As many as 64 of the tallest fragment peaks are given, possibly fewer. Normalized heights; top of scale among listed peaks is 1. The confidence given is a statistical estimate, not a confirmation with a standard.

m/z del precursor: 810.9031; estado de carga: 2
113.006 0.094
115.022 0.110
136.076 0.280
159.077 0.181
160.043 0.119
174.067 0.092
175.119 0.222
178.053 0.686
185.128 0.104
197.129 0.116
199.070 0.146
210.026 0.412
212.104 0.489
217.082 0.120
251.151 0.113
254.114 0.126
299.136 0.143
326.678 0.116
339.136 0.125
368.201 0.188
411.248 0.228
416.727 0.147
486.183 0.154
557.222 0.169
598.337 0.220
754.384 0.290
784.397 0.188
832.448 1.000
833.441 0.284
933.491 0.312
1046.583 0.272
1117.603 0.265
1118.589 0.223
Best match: DTGTEALTPHIWNR(+10)
ID confidence: secure, 99%
Mods: a heavy SILAC label on R14
Mass error: -0.9 ppm
Intensity explained: 36%
Protein: Protein PRRC2A (PRRC2A, P48634)
Taxon: Homo sapiens
Measured neutral mass: 1619.792 Da
Order taken from the database: D1-T2, G3-E5, P9-H10, I11-N13
Matched peaks: 185.128 = y1, 598.337 = y4, 832.448 = y6, 933.491 = y7, 1046.583 = y8, 1117.603 = y9, 217.082 = b2, 199.070 = b2-18, 486.183 = b5-18, 557.222 = b6-18

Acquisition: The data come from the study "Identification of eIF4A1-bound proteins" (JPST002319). The sample under study is from Homo sapiens. Sample details: strain: HEK293; material: cells; extract: streptavidin pulldown; silac mix: light naive cells vs heavy SBP-tagged eIF4A1-expressing cells. Digestion of the proteins employed trypsin. The measurements were made on Q Exactive.